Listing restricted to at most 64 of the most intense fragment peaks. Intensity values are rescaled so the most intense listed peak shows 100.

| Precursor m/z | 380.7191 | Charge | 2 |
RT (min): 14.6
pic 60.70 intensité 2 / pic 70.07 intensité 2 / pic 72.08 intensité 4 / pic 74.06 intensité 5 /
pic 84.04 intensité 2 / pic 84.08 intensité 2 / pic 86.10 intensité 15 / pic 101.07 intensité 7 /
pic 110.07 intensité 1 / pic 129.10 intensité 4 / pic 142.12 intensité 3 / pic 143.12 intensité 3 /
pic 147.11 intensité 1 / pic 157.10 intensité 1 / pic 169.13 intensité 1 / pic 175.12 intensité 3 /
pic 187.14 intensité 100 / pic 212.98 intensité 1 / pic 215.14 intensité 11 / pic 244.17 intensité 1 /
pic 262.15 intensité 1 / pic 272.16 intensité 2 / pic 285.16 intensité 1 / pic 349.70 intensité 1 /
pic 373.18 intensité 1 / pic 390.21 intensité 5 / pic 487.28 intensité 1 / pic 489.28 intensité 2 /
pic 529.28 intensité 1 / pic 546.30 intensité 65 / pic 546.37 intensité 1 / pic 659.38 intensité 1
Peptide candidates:
#1 TIGVQSR [very high]
Chemical formula: C31H57N11O11
Explained intensity: 92%
Bonds covered: 6 of 6
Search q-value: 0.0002
Stretches of unproven order: none
Annotated peaks: {"a2": 187.14, "y5": 546.30, "immonium L/I": 86.10, "b2": 215.14, "immonium Q": 101.07, "a1": 74.06, "y3": 390.21, "internal GV-CO": 129.10, "immonium V": 72.08, "y1": 175.12, "y4": 489.28, "b3": 272.16, "immonium Q-NH3": 84.04, "y3-NH3": 373.18, "a3": 244.17, "internal GVQ": 285.16, "y2": 262.15, "y5-NH3": 529.28, "internal GV": 157.10, "y6": 659.38}

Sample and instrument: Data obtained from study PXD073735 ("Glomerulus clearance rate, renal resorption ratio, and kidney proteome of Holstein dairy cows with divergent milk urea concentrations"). Origin (species): Bos taurus. Experimental condition: strain: German Holstein; material: kidney cortex and medulla; medium: total mixed ration, 15% crude protein. For digestion, trypsin was used. Spectra from Q Exactive HF.